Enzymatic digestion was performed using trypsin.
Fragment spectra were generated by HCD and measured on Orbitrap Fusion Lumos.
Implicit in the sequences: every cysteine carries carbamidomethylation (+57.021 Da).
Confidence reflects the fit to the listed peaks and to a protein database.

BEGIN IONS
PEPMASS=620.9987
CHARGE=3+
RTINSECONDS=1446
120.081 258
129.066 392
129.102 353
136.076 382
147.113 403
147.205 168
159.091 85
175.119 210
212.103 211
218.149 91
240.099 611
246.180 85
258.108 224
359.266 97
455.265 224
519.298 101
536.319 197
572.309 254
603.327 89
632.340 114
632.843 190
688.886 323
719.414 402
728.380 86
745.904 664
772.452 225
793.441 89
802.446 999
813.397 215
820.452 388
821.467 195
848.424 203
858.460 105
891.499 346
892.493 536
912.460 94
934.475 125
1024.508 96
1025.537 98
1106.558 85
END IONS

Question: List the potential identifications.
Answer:
- EQLNLRESATVTCLVK | 0.99

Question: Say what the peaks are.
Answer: 802.446 y(14)²⁺; 745.904 y(13)²⁺; 240.099 b(2)-H2O; 147.113 y(1); 719.414 y(6); 820.452 y(7); 129.102 y(1)-H2O; 891.499 y(8); 688.886 y(12)²⁺; 258.108 b(2); 632.340 y(11)²⁺; 519.298 y(4); 359.266 y(3); 1024.508 b(9)-NH3; 793.441 y(14)-H2O²⁺; 246.180 y(2)

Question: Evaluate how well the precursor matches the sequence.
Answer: theoretical_mz=620.9998; error=-1.7 ppm.

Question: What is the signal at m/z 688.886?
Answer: mz=688.886; ion=y(12)²⁺; description=the last 12 residues (LRESATVTCLVK), charge 2+